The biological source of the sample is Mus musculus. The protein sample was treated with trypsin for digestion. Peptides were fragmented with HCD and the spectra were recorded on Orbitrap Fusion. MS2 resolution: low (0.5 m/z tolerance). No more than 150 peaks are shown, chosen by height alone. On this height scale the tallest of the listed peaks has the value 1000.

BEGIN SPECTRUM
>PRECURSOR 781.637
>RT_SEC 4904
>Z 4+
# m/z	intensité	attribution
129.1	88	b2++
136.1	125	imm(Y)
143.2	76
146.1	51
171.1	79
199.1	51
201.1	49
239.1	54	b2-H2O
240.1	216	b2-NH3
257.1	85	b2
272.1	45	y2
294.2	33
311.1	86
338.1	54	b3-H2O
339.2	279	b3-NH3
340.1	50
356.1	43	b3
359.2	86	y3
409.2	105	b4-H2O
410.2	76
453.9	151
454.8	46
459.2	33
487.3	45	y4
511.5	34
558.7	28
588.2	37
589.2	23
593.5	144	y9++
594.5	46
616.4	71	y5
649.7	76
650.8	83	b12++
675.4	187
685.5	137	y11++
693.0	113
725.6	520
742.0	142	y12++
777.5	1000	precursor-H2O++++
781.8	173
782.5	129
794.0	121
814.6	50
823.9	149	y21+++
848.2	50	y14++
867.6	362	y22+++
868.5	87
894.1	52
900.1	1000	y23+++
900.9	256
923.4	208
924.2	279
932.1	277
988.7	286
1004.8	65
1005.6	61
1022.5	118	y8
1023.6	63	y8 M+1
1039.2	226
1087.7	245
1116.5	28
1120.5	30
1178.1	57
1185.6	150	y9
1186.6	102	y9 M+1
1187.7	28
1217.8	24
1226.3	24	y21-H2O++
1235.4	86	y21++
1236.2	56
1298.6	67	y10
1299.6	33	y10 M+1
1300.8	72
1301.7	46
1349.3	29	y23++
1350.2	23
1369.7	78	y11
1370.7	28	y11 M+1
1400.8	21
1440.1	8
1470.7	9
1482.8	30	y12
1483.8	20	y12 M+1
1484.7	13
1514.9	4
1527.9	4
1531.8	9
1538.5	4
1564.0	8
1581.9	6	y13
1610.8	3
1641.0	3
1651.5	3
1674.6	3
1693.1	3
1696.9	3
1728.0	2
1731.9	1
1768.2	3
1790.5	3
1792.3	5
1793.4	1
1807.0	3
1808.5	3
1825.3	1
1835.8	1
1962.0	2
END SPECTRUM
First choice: QQVAPMDDETGKELVLALYDYQEKSPR
Assignment confidence: high, 99%
Alternative assignments: -
Mods: none | Theoretical neutral mass: 3122.5230 Da | Matched intensity: 52% | Bonds covered: 17 of 26 | Protein: Spectrin alpha chain, non-erythrocytic 1 (Sptan1, P16546) | Neutral mass: 3122.519 Da | Residues whose order the peaks leave open: D7-K12, D20-Q22, P26-R27